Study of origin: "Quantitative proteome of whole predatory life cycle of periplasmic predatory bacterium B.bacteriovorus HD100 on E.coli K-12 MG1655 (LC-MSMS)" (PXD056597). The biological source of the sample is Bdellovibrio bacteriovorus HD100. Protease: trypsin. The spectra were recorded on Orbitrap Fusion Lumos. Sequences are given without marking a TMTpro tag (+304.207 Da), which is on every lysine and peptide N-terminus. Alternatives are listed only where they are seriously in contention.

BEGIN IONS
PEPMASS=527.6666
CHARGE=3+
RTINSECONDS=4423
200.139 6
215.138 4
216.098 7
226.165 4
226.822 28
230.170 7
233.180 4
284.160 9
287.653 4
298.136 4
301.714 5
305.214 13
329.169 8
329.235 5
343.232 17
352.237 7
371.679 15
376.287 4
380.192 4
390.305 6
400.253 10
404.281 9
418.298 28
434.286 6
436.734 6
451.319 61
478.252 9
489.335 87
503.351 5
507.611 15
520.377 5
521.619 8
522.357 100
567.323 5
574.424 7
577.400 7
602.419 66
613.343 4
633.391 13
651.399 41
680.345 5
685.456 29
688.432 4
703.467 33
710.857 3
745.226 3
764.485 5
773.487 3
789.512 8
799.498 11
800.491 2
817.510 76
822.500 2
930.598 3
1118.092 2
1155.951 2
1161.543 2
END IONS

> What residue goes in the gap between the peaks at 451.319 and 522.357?
The spacing comes out at 71.038. That corresponds to alanine (A), residue mass 71.037.

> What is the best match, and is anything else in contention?
LALTNLEAK, near certain

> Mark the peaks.
internal-LT (215.138) | internal-TN (216.098) | y1^2 (226.165) | intact tag (305.214) | a1 (390.305) | b1 (418.298) | y1 (451.319) | b2 (489.335) | y2 (522.357) | a3 (574.424) | b3 (602.419) | y3-18 (633.391) | y3 (651.399) | b4-18 (685.456) | b4 (703.467) | y4 (764.485) | a5 (789.512) | b5-18 (799.498) | b5 (817.510) | b6 (930.598)

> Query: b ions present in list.
b1, b2, b3, b4, b5 and b6.

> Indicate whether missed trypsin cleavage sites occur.
No.

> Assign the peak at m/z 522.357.
The peak at m/z 522.357 comes from y2, that is, the last 2 residues (AK), charge 1+.